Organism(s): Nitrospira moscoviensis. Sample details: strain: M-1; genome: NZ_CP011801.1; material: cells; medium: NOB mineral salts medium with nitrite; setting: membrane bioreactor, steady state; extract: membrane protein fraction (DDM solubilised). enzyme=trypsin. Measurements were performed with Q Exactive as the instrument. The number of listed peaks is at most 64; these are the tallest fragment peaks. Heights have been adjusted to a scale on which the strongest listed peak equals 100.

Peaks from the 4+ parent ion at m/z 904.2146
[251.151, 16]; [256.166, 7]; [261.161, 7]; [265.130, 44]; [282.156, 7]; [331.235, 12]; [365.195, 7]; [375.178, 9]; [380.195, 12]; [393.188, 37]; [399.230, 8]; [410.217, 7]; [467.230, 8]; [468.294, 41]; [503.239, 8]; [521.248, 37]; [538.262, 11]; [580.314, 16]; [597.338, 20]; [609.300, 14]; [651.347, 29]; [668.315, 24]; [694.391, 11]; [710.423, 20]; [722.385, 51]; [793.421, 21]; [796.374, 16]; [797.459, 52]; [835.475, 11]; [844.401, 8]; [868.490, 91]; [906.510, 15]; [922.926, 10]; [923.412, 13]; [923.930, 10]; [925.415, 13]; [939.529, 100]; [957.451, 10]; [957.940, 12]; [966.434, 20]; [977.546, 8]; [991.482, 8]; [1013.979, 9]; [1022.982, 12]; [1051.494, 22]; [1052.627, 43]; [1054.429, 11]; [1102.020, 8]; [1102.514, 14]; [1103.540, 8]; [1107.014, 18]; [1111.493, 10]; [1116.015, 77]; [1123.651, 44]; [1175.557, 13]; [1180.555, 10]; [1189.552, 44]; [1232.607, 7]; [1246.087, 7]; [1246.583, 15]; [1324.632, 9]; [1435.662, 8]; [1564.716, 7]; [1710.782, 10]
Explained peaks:
  331.235 y3 +LAK
  468.294 y4 +H
  597.338 y5 +E
  710.423 y6 +L
  797.459 y7 +S
  399.230 y7^2+
  868.490 y8 +A
  939.529 y9 +A
  1123.651 y11 +AL
  265.130 b2 +[+27.9949]-HV
  393.188 b3 +Q
  521.248 b4 +Q
  668.315 b5 +F
  796.374 b6 +Q
  925.415 b7 +E
  1111.493 b9 +EG
  922.926 b14^2+
  966.434 b15^2+ +S
  1022.982 b16^2+ +L
  1051.494 b17^2+ +G
  1116.015 b18^2+ +E
  1189.552 b19^2+ +F
  1246.087 b20^2+ +L
  580.314 y5-NH3
  375.178 b3-H2O
  503.239 b4-H2O
  1013.979 b16-H2O^2+
  1107.014 b18-H2O^2+
  1180.555 b19-H2O^2+
  365.195 a3
  251.151 internal HL
  256.166 internal ALA
  261.161 internal FL
  380.195 internal LEH
  1246.583 b20^2+ iso1
Candidate: [+27.9949]-HVQQFQEEGYLRWDSLGEFLALAASLEHLAK - very likely, 85%
Modified residues: formylation on the N-terminus | Precursor error: +8.1 ppm | Explained intensity: 69% | Bonds covered: 21 of 30 | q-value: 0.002 | From protein: Isocitrate dehydrogenase [NADP] (idh, A0A0K2G8E9) | Location: 590-620 | Residues the ladder does not order: H1-V2, E8-G9, Y10-D14, A21-L22, L29-K31